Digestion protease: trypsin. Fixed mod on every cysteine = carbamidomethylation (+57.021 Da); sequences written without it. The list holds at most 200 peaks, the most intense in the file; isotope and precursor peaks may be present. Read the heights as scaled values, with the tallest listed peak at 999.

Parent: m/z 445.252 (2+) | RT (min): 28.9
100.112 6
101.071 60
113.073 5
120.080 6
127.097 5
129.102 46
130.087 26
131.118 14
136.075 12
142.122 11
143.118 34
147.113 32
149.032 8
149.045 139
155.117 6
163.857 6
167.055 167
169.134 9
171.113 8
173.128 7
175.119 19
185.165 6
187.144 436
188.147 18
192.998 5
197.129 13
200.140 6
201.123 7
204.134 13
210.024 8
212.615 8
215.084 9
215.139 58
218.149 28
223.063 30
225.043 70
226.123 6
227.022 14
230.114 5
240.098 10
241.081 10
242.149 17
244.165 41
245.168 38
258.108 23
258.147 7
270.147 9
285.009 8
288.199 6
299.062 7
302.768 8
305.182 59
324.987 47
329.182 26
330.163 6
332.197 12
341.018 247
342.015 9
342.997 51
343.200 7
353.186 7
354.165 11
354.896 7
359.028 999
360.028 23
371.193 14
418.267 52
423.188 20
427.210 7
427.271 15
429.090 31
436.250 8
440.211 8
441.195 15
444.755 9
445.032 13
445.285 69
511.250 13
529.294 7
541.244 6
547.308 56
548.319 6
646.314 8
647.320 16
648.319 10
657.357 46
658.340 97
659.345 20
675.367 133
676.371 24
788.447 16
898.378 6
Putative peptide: TLQELSAK, 99%
Monoisotopic mass: 888.4916 Da; Bonds covered: 7 of 7; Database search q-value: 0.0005; Observed mass: 888.489 Da; Residues the ladder does not order: none
What each peak is: 187.14 a2, 675.37 y6, 658.34 y6-NH3, 101.07 imm. Q, 305.18 y3, 215.14 b2, 547.31 y5, 418.27 y4, 657.36 y6-H2O, 129.10 y1-H2O, 147.11 y1, 218.15 y2, 329.18 y6-H2O^2, 130.09 y1-NH3, 676.37 y6 isotope, 659.35 y6-NH3 isotope, 188.15 a2 isotope, 788.45 y7, 371.19 internal LQE, 197.13 b2-H2O, 436.25 parent-H2O^2, 529.29 y5-H2O, 343.20 b3, 201.12 y2-NH3, 200.14 y2-H2O, 330.16 internal ELS